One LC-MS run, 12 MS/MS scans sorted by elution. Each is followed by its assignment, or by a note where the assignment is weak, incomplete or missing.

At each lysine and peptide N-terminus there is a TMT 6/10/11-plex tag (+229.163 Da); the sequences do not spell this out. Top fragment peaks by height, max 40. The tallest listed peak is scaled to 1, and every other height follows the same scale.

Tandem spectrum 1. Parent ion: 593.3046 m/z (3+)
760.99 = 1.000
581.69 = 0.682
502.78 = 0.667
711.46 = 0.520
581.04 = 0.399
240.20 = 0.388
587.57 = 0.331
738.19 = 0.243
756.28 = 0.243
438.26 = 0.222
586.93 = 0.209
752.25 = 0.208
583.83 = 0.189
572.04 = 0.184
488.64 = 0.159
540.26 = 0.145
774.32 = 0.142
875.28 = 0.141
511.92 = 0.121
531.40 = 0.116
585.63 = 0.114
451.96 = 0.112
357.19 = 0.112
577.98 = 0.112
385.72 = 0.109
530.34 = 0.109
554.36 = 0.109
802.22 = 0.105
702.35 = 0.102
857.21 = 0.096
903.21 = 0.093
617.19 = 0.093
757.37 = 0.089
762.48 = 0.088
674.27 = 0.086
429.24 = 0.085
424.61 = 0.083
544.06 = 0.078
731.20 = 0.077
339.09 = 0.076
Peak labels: no ion series assigned
Hits: unknown
Neutral mass: 1776.892 Da

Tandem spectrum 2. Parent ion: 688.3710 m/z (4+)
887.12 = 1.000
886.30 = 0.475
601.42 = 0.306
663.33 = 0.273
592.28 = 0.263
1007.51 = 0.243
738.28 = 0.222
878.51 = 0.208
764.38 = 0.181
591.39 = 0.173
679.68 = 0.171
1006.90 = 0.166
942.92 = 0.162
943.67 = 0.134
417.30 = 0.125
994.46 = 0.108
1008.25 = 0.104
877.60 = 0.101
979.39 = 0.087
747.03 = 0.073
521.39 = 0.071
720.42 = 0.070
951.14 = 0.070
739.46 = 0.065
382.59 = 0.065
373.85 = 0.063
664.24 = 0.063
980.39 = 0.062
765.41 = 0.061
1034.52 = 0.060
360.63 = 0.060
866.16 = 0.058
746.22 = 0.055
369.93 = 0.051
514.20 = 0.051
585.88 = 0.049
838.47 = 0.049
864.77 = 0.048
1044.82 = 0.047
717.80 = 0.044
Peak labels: y4 514.20; y5 +S 601.42; y6 +H 738.28; y15+++ 591.39; y17++ +SQ 994.46; y18++ +T 1044.82; b3 +SGF 521.39; b4 +A 592.28; b5 +A 663.33; b16++ 942.92; b17++ +Q 1007.51; b6 or b13++ 764.38; b15-H2O++ or y15-H2O++ 877.60; y15++ or b15++ 886.30; y8 or b8 979.39; b5 13C 664.24; y6 13C 739.46
Hits:
* SGFAATSQPGPR[+28.0313]LPFIQHSQNPR (prob. 65%)
Neutral mass: 2749.455 Da

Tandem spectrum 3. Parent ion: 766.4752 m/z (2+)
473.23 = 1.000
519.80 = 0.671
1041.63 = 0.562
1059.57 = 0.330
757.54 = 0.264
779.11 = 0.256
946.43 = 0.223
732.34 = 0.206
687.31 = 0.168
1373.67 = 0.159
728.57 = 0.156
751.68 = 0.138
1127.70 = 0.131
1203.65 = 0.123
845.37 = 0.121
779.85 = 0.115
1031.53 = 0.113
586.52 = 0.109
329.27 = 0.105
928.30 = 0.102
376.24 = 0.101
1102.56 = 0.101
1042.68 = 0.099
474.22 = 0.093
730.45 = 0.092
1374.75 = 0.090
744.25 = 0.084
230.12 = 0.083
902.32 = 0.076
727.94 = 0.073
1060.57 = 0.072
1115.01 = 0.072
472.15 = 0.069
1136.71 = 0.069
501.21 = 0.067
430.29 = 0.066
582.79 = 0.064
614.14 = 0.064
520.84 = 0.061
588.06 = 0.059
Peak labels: y1 +K 376.24; y3 +IP 586.52; y4 +T 687.31; y8 1031.53; y9 +A 1102.56; y10 +T 1203.65; b1 +V 329.27; b2 +T 430.29; b3 +A 501.21; b6 +SSG 732.34; b7 +I 845.37; b8 +T 946.43; b9 +I 1059.57; b9-H2O 1041.63; y2 or a3 473.23; precursor-H2O++ 757.54; b9-H2O 13C 1042.68; b9 13C 1060.57
Hits:
* VTASSGITIPK (prob. 99%)
Mods: only the fixed ones | Precursor mass error: -1.9 ppm | Protein's organism: Homo sapiens | Neutral mass: 1530.936 Da | Residues the ladder does not order: S4-G6

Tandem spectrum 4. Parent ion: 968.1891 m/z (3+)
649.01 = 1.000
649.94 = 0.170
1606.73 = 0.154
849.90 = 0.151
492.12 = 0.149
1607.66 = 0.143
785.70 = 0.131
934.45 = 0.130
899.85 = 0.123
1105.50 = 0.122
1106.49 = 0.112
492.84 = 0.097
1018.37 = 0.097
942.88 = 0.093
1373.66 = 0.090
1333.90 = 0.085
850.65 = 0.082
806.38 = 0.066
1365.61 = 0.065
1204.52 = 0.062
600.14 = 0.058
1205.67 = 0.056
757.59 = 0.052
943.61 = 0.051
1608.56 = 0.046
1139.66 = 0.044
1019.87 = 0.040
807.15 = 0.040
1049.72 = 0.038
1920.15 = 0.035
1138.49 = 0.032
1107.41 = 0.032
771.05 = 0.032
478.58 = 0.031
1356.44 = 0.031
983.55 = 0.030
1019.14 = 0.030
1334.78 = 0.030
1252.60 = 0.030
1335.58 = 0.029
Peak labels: y6 806.38; y8 +PD 1018.37; y9 +S 1105.50; y10 +V 1204.52; y11 +E 1333.90; y14 +SSV 1606.73; y20++ 1252.60; b3 +AVK 757.59; b5 +PE 983.55; b5++ 492.12; b8++ +PTN[+0.9840] 649.01; b11++ +SSV 785.70; b12++ +E 849.90; b13++ +V 899.85; b14++ +S 942.88; b9-H2O 1365.61; b14-NH3++ or b14-H2O++ 934.45; y10 13C 1205.67; y11 13C 1334.78; y14 13C 1607.66
Hits:
* AVKPEPTN[+0.9840]SSVEVSPDIYQQVR (prob. 85%)
Mods: deamidation on N8 | Precursor mass error: -1.2 ppm | Protein's organism: Homo sapiens | Neutral mass: 2901.545 Da | Residues the ladder does not order: A1-V2, P4-E5, P6-N8, S9-V11, P15-D16, I17-R22

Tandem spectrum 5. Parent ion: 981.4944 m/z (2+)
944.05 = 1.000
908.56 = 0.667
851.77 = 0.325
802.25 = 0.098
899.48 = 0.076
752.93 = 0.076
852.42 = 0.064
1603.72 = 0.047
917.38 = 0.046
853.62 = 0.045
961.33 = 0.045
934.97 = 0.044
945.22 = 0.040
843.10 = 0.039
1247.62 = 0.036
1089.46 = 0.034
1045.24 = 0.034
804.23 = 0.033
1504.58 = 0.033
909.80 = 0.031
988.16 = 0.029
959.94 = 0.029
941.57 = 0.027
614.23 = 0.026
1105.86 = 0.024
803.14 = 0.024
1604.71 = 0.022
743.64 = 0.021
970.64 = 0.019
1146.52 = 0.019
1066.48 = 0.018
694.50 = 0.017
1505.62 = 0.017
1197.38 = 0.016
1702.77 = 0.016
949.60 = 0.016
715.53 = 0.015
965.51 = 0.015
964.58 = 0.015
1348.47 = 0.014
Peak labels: y7 614.23; b5 804.23; b6 +I 917.38; b8 +GD 1089.46; b10 +GT 1247.62; b11 +T 1348.47; b13 +GV 1504.58; b14 +V 1603.72; b14++ 802.25; b15 +V 1702.77; b6-H2O 899.48; b13 13C 1505.62; b14 13C 1604.71
Hits:
* SQDDEIGDGTTGVVVLAG (prob. 90%)
Mods: only the fixed ones | Precursor mass error: -2.5 ppm | Protein's organism: Homo sapiens | Neutral mass: 1960.974 Da | Specificity: one end was not made by the enzyme | Residues the ladder does not order: S1-E5, G7-D8, G9-T10, G12-V13, L16-G18

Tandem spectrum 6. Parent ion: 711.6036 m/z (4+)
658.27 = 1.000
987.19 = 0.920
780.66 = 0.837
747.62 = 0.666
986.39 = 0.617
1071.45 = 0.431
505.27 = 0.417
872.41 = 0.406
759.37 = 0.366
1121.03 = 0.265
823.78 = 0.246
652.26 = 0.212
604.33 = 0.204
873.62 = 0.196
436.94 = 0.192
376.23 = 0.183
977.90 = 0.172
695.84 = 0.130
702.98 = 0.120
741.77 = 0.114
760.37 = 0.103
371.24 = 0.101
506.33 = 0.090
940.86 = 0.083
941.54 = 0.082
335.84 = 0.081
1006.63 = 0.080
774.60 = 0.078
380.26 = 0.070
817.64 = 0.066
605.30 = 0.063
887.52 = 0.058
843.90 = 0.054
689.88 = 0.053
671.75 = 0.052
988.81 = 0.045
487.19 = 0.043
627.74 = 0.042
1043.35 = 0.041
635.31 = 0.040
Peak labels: y1 +K 376.23; y2 +E 505.27; y3 +V 604.33; y12++ 843.90; y13++ +S 887.52; y15++ +PT 986.39; b2 +EQ 487.19; b5 +NSA 759.37; b5++ 380.26; b6 +L 872.41; b6++ 436.94; b15++ 940.86; b16++ +M 1006.63; b17++ +E 1071.45; y15-NH3++ or y15-H2O++ 977.90; y2 13C 506.33; y3 13C 605.30; b5 13C 760.37
Hits:
* EQNSALPTSSQDEELMEVVEK + a sodium ion in place of a proton (+21.982 Da) (site open) (prob. 40%)
Neutral mass: 2842.385 Da

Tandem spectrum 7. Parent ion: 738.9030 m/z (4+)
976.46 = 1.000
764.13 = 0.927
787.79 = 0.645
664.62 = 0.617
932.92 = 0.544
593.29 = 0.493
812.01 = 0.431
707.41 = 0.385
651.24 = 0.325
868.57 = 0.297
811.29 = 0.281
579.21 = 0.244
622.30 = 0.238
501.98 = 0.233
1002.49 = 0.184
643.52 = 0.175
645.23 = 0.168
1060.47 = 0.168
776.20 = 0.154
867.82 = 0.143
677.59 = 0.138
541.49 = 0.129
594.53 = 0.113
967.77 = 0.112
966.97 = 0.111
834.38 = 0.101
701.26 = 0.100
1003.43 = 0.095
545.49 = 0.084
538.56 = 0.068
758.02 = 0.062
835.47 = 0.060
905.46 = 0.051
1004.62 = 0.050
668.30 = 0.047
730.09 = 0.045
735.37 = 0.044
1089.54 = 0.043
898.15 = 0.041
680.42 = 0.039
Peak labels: y5 593.29; y6 +A 664.62; y7 +A 735.37; y9 +AV 905.46; y10 +P 1002.49; y10++ 501.98; y11 +S 1089.54; y11++ 545.49; b7++ 538.56; b9++ +PL 643.52; b12++ +PPA 776.20; b14++ +AI 867.82; b15++ +E 932.92; b16++ +S 976.46; b18++ +PA 1060.47; y8 or y17++ 834.38; y10 13C 1003.43
Hits:
* SWPGYVRPLPPAAIESPAVAAPAYSR (prob. 90%)
Mods: only the fixed ones | Precursor mass error: -1.1 ppm | Protein's organism: Homo sapiens | Neutral mass: 2951.583 Da | Specificity: one end was not made by the enzyme | Residues the ladder does not order: S1-R7, P8-L9, P10-A12, A13-I14, P22-R26

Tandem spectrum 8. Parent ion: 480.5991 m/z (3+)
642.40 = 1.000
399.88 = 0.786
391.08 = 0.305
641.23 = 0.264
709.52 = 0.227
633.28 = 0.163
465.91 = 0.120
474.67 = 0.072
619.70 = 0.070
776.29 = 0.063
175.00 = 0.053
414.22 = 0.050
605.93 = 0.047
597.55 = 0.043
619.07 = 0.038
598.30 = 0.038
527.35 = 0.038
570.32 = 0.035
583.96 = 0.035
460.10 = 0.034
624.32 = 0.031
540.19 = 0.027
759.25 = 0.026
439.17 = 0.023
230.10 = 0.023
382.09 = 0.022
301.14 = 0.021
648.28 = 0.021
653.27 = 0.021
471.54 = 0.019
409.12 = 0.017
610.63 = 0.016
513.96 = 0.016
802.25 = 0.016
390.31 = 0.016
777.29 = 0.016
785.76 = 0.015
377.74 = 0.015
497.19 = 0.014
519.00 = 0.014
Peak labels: y1 +R 175.00; y6 648.28; y7 +Q 776.29; y10++ +LLD[+21.9819] 570.32; b1 +A 301.14; b2 +L 414.22; b3 +L 527.35; b10++ 633.28; b10-H2O++ 624.32; precursor-H2O+++ 474.67; y7 13C 777.29
Hits:
* ALLDQLMGTAR and a sodium ion in place of a proton (+21.982 Da), position not fixed by the fragments (prob. 40%)
Neutral mass: 1438.775 Da

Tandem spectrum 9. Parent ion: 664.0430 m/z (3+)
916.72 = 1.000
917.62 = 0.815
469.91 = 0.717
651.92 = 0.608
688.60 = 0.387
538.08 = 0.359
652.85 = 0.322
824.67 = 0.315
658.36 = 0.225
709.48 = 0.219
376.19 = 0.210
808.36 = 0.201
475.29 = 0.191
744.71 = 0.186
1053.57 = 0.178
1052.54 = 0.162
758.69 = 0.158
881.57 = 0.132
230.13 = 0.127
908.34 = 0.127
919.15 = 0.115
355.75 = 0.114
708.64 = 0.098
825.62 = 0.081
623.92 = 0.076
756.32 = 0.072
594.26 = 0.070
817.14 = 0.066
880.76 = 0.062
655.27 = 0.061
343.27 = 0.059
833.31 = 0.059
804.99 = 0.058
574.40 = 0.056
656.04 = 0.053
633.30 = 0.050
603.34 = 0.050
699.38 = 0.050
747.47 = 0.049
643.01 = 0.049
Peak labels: y1 +K 376.19; y2 +V 475.29; y3 +V 574.40; y4 +N 688.60; y6++ +LD[+21.9819] 469.91; y7 +D 1053.57; y9++ +IV 633.30; y11++ +NM 756.32; y12++ +H 824.67; b1 +L 343.27; b3 +HN 594.26; b7 1052.54; b9++ +LD[+21.9819] 651.92; b11++ +NV 758.69; b9-H2O++ 643.01; b12++ or y5-NH3 808.36; precursor-H2O+++ 658.36
Hits:
* LHNMIVDLDNVVK with a sodium ion in place of a proton (+21.982 Da); the site is not settled (prob. 90%)
Protein's organism: Homo sapiens | Neutral mass: 1989.107 Da

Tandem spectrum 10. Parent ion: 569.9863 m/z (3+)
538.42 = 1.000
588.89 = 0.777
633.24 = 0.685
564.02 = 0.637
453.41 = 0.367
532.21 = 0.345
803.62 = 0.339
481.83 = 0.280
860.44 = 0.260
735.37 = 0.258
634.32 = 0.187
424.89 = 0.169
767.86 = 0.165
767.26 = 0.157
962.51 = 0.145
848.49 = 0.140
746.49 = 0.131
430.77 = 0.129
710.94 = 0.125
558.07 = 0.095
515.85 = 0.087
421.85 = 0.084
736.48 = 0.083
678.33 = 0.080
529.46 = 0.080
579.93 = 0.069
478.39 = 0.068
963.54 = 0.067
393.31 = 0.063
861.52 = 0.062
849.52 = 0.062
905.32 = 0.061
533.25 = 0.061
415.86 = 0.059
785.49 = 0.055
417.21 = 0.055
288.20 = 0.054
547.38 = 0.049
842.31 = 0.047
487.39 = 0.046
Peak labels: y2 +LR 288.20; y3 +E 417.21; y4 +D 532.21; y5 +T 633.24; y6 +L 746.49; y8 +GG 860.44; y8++ 430.77; y9++ +L 487.39; y10++ +G 515.85; b4 678.33; b5 +G 735.37; b6 +L 848.49; b6++ 424.89; b7++ +G 453.41; b8 +G 962.51; b8++ 481.83; b9++ +L 538.42; b10++ +T 588.89; b12++ +DE 710.94; b13++ +L 767.86; y7-H2O++ 393.31; y8-H2O 842.31; y8-H2O++ 421.85; b9-H2O++ 529.46; b10-H2O++ 579.93; precursor-H2O+++ 564.02; y4 13C 533.25; y5 13C 634.32; b5 13C 736.48; b6 13C 849.52; y8 13C 861.52; b8 13C 963.54
Hits:
* FTSIGLGGLTDELR (prob. 99%)
Mods: only the fixed ones | Precursor mass error: -2.1 ppm | Protein's organism: Homo sapiens | Neutral mass: 1706.937 Da | Specificity: one end was not made by the enzyme | Residues the ladder does not order: F1-I4

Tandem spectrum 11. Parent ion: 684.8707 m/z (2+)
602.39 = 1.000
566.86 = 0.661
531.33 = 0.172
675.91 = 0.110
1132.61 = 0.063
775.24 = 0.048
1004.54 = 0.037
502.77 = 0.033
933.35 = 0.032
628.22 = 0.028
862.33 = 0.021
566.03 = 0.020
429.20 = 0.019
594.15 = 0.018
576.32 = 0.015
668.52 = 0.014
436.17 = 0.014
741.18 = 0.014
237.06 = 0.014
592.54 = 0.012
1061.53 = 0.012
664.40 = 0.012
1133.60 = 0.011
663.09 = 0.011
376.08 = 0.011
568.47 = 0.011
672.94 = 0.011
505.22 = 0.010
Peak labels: b4 628.22; b5 +F 775.24; b6 +S 862.33; b7 +A 933.35; b8 +A 1004.54; b9++ +G 531.33; b10 +A 1132.61; precursor-H2O++ 675.91; b10 13C 1133.60
Hits:
* VGEIFSAAGAAF (prob. 90%)
Mods: only the fixed ones | Precursor mass error: -1.4 ppm | Protein's organism: Homo sapiens | Neutral mass: 1367.727 Da | Specificity: one end was not made by the enzyme | Residues the ladder does not order: V1-I4, A11-F12

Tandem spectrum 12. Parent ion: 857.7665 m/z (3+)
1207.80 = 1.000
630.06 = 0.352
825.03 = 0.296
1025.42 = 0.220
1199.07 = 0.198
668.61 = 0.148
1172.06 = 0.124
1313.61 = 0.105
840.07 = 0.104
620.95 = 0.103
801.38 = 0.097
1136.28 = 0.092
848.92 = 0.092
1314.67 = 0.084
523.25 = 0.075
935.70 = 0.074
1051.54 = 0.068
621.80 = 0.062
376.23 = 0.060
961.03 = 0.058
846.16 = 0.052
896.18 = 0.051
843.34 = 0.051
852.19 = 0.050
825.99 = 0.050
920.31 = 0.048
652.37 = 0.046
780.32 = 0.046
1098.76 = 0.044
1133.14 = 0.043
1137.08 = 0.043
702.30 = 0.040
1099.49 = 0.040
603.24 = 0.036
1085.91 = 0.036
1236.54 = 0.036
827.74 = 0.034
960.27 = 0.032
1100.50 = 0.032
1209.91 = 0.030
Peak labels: y1 +K 376.23; y2 +F 523.25; y3 +E 652.37; y4 +Q 780.32; y8 1236.54; y13++ 935.70; y17++ 1136.28; b4 603.24; b5 +V 702.30; b7 +FA 920.31; b8 +M 1051.54; b10++ +FD[+21.9819] 668.61; b13++ +QSQ 840.07; b16++ +IQE 1025.42; b17++ +F 1098.76
Hits:
* ATSNVFAMFDQSQIQEFK and a sodium ion in place of a proton (+21.982 Da), position not fixed by the fragments (prob. 90%)
Neutral mass: 2570.278 Da

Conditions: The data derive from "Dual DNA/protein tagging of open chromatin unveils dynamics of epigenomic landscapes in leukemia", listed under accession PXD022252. The material is from Homo sapiens. Digestion was done with trypsin. The mass spectrometer used was LTQ Orbitrap, with CID as the fragmentation method. Low-resolution MS/MS; allow 0.5 m/z on fragment masses.